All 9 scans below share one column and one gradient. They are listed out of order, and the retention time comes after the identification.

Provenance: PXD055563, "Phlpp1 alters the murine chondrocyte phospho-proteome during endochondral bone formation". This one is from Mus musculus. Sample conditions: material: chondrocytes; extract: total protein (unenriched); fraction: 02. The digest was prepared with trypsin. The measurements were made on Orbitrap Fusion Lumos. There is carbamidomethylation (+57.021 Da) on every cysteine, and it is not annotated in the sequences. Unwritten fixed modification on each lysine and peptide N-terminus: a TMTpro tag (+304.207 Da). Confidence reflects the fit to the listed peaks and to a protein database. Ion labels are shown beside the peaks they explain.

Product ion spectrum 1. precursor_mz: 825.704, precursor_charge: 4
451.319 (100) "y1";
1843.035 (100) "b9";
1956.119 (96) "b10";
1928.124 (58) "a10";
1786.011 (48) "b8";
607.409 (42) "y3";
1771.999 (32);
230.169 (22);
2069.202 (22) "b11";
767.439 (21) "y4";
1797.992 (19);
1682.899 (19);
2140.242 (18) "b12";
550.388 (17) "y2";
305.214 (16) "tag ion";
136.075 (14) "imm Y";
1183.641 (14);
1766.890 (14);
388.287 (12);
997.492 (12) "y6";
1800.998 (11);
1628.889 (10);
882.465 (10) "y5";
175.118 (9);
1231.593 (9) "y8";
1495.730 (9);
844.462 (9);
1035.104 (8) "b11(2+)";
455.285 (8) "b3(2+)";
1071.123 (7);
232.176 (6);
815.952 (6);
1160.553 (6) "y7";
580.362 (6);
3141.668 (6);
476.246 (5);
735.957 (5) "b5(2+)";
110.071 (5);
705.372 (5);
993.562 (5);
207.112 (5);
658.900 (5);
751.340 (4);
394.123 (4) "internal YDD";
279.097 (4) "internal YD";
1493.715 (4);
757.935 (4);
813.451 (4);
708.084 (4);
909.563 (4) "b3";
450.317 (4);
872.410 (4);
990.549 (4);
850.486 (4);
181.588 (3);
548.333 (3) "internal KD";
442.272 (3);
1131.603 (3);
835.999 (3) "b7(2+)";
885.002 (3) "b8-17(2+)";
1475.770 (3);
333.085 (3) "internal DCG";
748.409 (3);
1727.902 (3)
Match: GKDKEAEDGIIAYDDCGVK (high)
RT: 72.2 min

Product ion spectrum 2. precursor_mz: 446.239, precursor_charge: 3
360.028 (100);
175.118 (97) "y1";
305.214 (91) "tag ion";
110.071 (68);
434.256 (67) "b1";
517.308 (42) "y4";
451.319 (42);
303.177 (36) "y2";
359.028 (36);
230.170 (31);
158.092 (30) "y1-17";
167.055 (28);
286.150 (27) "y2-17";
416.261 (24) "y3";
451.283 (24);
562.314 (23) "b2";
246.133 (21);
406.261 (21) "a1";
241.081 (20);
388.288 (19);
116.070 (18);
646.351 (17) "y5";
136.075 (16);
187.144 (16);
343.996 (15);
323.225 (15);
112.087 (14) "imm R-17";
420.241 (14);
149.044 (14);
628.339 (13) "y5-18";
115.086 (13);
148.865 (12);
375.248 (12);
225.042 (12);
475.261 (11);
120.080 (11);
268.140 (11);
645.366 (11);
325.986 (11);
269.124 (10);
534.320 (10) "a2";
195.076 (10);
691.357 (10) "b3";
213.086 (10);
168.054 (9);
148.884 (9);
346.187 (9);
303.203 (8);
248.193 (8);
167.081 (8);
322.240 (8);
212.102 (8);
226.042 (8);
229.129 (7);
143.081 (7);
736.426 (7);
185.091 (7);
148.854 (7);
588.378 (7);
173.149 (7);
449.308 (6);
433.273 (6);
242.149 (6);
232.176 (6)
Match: EQEETIQR (high)
RT: 31.8 min

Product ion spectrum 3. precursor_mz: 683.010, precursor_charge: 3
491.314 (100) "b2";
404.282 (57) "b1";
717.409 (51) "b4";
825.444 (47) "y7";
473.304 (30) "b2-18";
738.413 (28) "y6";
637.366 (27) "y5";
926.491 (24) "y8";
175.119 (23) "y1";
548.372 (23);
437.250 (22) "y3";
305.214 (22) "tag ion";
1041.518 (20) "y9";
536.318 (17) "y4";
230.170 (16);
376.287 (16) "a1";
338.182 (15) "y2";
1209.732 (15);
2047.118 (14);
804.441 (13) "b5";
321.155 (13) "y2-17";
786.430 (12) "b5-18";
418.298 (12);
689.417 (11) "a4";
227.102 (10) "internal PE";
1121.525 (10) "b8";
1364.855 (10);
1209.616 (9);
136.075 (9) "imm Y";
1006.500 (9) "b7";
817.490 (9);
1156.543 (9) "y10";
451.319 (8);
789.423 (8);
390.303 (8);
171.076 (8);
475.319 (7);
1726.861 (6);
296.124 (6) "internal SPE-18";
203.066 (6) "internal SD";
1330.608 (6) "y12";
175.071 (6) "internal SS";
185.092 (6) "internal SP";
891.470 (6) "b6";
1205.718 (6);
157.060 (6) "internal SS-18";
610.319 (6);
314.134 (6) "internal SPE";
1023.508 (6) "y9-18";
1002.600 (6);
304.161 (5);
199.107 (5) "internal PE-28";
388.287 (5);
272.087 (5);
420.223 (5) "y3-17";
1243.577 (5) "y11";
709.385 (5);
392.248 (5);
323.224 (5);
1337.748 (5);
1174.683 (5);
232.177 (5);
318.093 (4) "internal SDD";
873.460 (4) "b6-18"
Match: VSPESSDDTSTTVVYR (high)
RT: 57.6 min

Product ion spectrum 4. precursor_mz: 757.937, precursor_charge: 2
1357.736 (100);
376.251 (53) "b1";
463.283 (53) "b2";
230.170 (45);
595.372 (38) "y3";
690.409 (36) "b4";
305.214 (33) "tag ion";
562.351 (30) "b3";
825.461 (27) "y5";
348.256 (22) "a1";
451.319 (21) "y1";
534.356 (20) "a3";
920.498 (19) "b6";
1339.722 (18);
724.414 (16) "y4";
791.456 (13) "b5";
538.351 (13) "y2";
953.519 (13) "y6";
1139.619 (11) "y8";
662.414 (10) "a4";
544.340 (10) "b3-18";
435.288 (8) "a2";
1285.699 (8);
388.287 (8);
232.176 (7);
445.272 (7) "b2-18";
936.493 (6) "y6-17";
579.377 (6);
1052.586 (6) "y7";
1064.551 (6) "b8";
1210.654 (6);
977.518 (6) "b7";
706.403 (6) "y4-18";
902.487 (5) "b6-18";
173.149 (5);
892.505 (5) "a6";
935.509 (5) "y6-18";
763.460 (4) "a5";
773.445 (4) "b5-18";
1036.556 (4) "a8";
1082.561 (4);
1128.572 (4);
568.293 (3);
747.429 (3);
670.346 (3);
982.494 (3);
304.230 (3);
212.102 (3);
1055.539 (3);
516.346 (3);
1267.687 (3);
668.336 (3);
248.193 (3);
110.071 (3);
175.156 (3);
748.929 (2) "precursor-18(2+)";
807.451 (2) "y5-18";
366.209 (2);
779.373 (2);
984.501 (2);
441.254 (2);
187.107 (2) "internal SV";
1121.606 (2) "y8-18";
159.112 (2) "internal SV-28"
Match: ASVQTEGSK (high)
RT: 40.1 min

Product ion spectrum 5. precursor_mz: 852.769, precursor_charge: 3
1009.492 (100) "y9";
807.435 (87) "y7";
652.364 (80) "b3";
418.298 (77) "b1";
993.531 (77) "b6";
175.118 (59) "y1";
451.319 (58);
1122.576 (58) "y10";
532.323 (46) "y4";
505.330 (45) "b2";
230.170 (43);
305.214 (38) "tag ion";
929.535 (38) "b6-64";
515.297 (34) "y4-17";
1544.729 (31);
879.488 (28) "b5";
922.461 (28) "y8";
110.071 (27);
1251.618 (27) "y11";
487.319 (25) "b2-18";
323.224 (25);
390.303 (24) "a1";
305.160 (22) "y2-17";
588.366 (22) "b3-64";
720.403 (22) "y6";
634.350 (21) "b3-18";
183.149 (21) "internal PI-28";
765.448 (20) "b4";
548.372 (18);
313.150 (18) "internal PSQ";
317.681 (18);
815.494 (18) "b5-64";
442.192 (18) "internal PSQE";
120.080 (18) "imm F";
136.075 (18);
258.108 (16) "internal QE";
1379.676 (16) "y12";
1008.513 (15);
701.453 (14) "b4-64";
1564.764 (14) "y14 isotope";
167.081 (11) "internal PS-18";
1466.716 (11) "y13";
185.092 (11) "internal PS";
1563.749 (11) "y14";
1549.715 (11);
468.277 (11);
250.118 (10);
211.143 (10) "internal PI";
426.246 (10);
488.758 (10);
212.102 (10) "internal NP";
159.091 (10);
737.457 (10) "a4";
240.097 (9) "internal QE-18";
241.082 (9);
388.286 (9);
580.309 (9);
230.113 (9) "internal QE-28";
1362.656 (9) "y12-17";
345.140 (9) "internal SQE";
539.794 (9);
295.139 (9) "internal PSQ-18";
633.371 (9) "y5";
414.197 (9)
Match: ISM(+15.99)INNPSQEISDSSTPIFR (high)
RT: 91.2 min

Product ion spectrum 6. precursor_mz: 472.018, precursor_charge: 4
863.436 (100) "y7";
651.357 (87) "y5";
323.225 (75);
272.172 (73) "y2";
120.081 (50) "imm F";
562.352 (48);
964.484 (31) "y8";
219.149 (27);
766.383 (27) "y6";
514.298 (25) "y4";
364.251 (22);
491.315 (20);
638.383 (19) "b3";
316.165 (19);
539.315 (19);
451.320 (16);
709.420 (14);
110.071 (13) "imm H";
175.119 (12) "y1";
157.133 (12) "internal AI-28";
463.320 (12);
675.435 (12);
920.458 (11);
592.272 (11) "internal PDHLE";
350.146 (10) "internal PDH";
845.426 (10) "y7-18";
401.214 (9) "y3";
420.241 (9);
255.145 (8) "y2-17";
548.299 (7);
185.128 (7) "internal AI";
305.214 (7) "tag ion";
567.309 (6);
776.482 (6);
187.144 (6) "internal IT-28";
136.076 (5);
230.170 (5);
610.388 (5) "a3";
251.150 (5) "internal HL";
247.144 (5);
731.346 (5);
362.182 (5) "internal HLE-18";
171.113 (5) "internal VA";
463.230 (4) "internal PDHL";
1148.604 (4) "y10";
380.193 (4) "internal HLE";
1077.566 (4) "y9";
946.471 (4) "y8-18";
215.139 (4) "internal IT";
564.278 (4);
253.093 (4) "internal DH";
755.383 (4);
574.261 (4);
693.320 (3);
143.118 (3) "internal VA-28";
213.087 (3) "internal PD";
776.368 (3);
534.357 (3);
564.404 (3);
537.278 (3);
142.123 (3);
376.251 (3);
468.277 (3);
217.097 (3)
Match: VFSVAITPDHLEPR (high)
RT: 72.2 min

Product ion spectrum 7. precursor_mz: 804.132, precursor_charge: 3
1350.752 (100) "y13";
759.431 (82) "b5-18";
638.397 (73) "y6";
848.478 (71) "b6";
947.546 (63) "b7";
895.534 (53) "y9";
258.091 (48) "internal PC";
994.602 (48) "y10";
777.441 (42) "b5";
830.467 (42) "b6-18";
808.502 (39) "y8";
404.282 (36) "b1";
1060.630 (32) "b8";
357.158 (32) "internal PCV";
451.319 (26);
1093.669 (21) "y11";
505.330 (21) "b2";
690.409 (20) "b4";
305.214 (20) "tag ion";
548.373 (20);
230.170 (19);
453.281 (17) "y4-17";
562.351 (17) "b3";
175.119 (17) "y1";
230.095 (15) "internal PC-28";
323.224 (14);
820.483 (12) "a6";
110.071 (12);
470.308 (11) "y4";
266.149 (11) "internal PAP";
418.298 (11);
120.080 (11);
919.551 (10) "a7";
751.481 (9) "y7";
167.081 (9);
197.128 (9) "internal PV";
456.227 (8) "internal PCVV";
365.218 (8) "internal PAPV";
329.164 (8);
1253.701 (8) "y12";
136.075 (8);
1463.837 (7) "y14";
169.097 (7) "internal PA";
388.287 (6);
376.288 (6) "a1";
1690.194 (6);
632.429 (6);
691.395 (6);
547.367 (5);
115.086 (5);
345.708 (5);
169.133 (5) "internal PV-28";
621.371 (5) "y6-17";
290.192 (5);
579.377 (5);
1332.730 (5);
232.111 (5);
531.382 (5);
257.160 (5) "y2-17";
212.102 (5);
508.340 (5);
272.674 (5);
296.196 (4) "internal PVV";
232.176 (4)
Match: VTGQSAVLPCVVSGLPAPVVR (high)
RT: 106.8 min

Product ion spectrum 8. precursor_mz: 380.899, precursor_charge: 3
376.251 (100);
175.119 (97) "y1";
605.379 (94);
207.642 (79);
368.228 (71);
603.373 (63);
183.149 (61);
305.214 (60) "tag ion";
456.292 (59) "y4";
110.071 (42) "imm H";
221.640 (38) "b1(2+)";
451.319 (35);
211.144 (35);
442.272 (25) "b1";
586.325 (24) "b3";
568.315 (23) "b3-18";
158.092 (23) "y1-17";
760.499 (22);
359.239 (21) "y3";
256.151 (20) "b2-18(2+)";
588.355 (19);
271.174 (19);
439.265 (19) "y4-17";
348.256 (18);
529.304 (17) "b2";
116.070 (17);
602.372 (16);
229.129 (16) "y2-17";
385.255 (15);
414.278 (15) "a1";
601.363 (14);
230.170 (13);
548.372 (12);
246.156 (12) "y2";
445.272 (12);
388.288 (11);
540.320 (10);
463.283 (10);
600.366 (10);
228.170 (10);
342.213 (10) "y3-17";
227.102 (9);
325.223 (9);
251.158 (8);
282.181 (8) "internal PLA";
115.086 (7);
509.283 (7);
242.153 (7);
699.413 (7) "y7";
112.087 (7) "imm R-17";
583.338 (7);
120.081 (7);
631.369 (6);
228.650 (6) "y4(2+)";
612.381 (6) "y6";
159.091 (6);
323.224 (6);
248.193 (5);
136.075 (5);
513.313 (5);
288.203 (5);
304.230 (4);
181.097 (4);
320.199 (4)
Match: HSGVPLAR (high)
RT: 34.6 min

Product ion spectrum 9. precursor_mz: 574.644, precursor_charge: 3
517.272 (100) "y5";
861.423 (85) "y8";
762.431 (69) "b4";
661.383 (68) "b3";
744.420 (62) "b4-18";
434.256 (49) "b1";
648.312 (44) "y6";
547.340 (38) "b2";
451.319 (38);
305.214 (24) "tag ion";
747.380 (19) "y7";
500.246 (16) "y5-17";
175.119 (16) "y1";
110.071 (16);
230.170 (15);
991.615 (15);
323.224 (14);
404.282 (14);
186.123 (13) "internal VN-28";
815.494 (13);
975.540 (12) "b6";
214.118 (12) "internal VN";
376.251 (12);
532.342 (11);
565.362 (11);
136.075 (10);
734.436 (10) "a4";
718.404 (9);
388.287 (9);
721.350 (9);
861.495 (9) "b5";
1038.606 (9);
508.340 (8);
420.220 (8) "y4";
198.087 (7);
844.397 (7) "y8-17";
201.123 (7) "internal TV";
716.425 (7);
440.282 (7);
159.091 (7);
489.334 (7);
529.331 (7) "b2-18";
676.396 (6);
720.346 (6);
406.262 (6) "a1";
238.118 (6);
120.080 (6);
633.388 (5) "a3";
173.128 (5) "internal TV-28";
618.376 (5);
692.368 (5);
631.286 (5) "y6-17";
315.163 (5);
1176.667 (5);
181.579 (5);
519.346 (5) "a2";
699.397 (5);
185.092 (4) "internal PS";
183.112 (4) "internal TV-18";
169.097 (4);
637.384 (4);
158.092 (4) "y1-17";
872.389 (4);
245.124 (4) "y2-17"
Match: ELNTVNVMPSASR (high)
RT: 72.4 min